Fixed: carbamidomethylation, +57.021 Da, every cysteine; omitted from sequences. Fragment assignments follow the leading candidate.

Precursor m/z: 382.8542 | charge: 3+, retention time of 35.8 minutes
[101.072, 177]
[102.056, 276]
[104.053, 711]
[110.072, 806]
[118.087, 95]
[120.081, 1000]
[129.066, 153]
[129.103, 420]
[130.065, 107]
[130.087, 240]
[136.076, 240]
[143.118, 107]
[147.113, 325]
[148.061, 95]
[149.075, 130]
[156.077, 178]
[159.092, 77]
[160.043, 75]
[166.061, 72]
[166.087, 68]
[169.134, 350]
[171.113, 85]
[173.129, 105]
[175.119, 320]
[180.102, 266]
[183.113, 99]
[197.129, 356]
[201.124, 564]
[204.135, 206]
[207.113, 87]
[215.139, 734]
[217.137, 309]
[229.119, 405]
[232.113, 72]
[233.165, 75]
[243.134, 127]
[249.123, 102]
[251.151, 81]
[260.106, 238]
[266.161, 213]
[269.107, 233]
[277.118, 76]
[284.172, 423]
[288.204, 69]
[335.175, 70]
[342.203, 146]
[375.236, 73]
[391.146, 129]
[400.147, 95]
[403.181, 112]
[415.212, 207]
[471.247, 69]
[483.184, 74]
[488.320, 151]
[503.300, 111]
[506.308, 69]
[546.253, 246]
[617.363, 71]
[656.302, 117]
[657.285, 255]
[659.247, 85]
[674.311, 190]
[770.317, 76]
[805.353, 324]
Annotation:
101.07: imm Q
102.06: imm E
104.05: imm M
110.07: imm H
129.10: y1-H2O
130.09: y1-NH3
147.11: y1
201.12: a2
229.12: b2
266.16: y2-H2O
284.17: y2
342.20: b3
391.15: internal MQM
400.15: internal MMH
403.18: y6++
415.21: y3
546.25: y4
657.29: y5-NH3
674.31: y5
805.35: y6
Proposed peptides: {"VEIMQMMHK": "very high"}
PTMs: none
Molecular formula: C48H83N13O13S3
Calculated mass: 1145.5395 Da
Precursor error: +1.1 ppm
Order taken from the database: V1-E2

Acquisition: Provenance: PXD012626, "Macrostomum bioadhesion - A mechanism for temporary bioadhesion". The sample was taken from Macrostomum lignano. Sample details: strain: DV1; material: tail tissue; extract: deglycosylated. Digestion protease: trypsin. Instrument: Q Exactive (fragmentation by HCD).